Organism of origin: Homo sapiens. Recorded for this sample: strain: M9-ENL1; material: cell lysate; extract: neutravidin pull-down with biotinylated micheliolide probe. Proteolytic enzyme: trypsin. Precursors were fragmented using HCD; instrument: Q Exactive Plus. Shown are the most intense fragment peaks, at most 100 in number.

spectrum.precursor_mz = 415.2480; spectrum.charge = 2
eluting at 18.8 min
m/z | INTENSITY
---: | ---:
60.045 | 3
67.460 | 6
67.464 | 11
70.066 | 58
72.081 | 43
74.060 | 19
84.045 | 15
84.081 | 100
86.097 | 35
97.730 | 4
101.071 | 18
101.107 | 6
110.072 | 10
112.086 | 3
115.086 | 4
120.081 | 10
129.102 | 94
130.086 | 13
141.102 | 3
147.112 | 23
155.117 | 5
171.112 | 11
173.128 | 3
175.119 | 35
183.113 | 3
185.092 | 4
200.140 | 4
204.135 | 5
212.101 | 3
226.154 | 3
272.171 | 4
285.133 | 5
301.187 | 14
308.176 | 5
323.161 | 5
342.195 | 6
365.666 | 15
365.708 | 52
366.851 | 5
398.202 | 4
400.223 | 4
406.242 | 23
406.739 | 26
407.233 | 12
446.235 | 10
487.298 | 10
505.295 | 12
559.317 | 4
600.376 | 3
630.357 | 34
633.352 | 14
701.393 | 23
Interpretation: KAALSSPR
Estimated confidence: firm, 99%
Mods: none
Molecular formula: C35H64N12O11
Calculated monoisotopic mass: 828.4818 Da
Precursor error: -0.4 ppm
Share of listed intensity explained: 45%
Protein match: Integrator complex subunit 3 (INTS3, Q68E01)
Location: 990-997
Protein's organism: Homo sapiens
Assigned peaks: 175.119 is y1 | 272.171 is y2 | 446.235 is y4 | 559.317 is y5 | 630.357 is y6 | 701.393 is y7 | 200.140 is b2 | 342.195 is y7-H2O++ | 183.113 is b2-NH3 | 101.107 is a1 | 406.242 is prec-H2O++ | 406.739 is prec-NH3++ | 60.045 is immonium S | 70.066 is immonium P | 84.081 is immonium K-NH3 | 86.097 is immonium L/I | 112.086 is immonium R-NH3